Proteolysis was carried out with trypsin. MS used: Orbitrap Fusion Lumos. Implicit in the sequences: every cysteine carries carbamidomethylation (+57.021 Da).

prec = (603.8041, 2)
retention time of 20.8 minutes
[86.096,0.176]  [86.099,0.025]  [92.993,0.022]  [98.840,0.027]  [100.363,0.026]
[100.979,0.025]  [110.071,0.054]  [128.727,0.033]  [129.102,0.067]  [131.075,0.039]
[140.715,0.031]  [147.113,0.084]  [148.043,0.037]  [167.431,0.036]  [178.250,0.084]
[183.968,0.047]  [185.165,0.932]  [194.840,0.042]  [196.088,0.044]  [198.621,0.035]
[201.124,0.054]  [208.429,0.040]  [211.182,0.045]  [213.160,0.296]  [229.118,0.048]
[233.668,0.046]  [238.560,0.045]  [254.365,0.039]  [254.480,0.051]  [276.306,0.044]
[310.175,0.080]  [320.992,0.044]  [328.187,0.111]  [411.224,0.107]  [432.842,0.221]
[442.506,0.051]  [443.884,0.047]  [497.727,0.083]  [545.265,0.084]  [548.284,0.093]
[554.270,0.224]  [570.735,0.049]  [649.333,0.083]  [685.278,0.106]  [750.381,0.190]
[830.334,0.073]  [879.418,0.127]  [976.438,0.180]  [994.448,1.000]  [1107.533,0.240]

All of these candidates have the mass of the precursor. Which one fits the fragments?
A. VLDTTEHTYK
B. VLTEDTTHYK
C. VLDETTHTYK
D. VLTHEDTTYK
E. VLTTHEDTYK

C, VLDETTHTYK. Matching the b and y ions to the spectrum gives 11 for A, 9 for B, 13 for C, 8 for D and 8 for E.

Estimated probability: 99%
Peak assignments:
994.448 y8
185.165 a2
213.160 b2
1107.533 y9
554.270 y9^2
750.381 y6
976.438 y8-18
86.096 immonium L/I
879.418 y7
328.187 b3
411.224 y3
548.284 y4
147.113 y1
545.265 y9-18^2
649.333 y5
497.727 y8^2
310.175 y2
129.102 y1-18
110.071 immonium H
201.124 int. LD-28
229.118 int. LD